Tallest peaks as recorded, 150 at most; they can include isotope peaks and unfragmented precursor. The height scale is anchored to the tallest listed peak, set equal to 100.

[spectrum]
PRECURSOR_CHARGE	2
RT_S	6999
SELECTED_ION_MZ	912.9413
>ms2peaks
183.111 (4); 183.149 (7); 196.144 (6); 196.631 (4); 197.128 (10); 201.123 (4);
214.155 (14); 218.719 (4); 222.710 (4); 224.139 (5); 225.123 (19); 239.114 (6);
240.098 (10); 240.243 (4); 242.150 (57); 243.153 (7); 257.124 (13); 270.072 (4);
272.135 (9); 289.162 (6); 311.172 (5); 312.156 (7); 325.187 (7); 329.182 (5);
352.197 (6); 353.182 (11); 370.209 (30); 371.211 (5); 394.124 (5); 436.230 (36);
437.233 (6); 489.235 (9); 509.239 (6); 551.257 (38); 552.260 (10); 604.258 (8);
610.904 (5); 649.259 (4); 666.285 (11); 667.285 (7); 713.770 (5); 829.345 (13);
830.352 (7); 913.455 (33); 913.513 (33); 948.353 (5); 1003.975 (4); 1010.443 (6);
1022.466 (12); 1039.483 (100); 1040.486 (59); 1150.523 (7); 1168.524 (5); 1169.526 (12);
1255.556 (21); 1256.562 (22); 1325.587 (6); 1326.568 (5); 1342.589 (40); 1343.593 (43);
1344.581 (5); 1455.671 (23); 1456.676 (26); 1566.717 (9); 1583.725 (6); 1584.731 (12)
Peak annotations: {"289.162": "y2", "436.230": "y3", "551.257": "y4", "666.285": "y5", "829.345": "y6", "1039.483": "y8", "1168.524": "y9", "1255.556": "y10", "1342.589": "y11", "1455.671": "y12", "1583.725": "y13", "242.150": "b2", "370.209": "b3", "272.135": "y2-NH3", "649.259": "y5-NH3", "1022.466": "y8-NH3", "1150.523": "y9-H2O", "1566.717": "y13-NH3", "224.139": "b2-H2O", "225.123": "b2-NH3", "352.197": "b3-H2O", "353.182": "b3-NH3", "214.155": "a2", "183.111": "int LS-H2O", "201.123": "int LS", "257.124": "int QQ", "311.172": "int QLS-H2O", "329.182": "int QLS", "394.124": "int YDD", "489.235": "int PLYD", "604.258": "int PLYDD", "243.153": "b2 isotope", "371.211": "b3 isotope", "437.233": "y3 isotope", "552.260": "y4 isotope", "667.285": "y5 isotope", "830.352": "y6 isotope", "1040.486": "y8 isotope", "1256.562": "y10 isotope", "1343.593": "y11 isotope", "1456.676": "y12 isotope"}
Rank 1: LQQLSSEPLYDDFNR (99%)
Modifications: none; Theoretical neutral mass: 1823.8690 Da; Error: -0.5 ppm; Matched intensity: 78%; Organism: Chlorobaculum tepidum

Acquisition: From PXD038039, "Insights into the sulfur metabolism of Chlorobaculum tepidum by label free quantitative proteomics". Species sampled: Chlorobaculum tepidum TLS. Experimental condition: material: whole cell lysate; time: 20 hours post incubation. Digestion of the proteins employed trypsin. The fragments were produced by HCD.